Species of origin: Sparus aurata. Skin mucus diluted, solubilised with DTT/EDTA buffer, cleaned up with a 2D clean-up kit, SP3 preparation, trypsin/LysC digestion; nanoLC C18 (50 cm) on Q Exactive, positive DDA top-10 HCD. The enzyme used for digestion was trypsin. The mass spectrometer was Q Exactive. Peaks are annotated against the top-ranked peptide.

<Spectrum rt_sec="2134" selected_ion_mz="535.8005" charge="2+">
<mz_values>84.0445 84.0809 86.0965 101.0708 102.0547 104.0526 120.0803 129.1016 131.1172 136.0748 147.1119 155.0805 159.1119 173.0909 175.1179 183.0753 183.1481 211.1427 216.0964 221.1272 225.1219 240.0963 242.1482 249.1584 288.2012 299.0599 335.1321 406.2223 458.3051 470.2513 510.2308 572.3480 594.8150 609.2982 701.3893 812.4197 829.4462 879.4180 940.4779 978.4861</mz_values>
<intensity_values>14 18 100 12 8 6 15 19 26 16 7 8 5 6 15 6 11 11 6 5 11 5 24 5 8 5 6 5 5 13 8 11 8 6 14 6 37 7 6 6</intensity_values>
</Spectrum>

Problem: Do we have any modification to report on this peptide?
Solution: No modifications to list.

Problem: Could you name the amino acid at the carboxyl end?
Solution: R = arginine.

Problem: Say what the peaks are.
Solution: {"84.0445": "immonium E-H2O", "86.0965": "immonium L/I", "101.0708": "immonium Q", "102.0547": "immonium E", "175.1179": "y1", "225.1219": "b2-NH3", "242.1482": "b2", "288.2012": "y2", "406.2223": "y7-H2O++", "458.3051": "y4", "470.2513": "y8-H2O++", "572.3480": "y5", "701.3893": "y6", "812.4197": "y7-NH3", "829.4462": "y7", "940.4779": "y8-NH3"}

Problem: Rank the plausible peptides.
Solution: {"LQQENGILR": "99%"}